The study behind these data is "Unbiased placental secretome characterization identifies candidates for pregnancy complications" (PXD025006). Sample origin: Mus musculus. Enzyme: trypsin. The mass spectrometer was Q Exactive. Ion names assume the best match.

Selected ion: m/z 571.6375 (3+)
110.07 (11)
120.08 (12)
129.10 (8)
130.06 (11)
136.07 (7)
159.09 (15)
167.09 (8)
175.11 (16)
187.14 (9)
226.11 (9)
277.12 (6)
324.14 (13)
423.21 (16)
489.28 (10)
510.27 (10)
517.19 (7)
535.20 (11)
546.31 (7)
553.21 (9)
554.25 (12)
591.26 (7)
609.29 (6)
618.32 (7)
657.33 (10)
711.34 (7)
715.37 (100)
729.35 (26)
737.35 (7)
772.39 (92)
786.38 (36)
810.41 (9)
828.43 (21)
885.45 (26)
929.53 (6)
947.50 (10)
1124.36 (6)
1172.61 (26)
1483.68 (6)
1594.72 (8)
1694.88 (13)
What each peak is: 489.28 is y(4); 510.27 is b(4); 618.32 is y(5); 657.33 is b(5); 715.37 is y(6); 786.38 is b(6); 885.45 is b(7)
Proposed peptide: [+57.0215]-HTTIFEVLPEKADR
Estimated probability: 0.35
Could also be: H[+57.0215]TTIFEVLPEKADR [0.30]
Neutral mass: 1711.891 Da